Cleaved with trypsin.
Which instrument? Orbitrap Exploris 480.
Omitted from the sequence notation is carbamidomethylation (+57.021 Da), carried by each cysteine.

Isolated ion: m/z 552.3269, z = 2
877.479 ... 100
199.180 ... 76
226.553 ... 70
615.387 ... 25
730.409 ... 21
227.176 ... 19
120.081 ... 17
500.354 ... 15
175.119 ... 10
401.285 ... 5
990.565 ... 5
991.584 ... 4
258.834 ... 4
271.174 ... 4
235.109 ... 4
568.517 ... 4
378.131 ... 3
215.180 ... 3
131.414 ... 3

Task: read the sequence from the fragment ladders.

Precursor at m/z 552.3269 and 2+, hence neutral mass 1102.639 Da.

y ions in order from the C-terminus, measured from water plus a proton (19.018):
y1 175.119: +156.101 = R
y3 401.285: +226.166 = possibly L/I + L/I
y4 500.354: +99.069 = V
y5 615.387: +115.033 = D
y6 730.409: +115.022 = D
y7 877.479: +147.070 = F
y8 990.565: +113.086 = L/I
Final y -> MH+: 113.08 = L/I

From these steps alone: LLFDDV{226.166}R. L = Leu or Ile.

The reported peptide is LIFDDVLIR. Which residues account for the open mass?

226.166 = LI (calculated 226.168)
The whole peptide comes to 1102.639 Da, against 1102.639 measured.

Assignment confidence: 0.99
Fragment annotation: 175.12 = y1; 401.29 = y3; 500.35 = y4; 615.39 = y5; 730.41 = y6; 877.48 = y7; 990.57 = y8; 227.18 = b2; 271.17 = y2-NH3; 199.18 = a2; 378.13 = int(FDD); 120.08 = imm F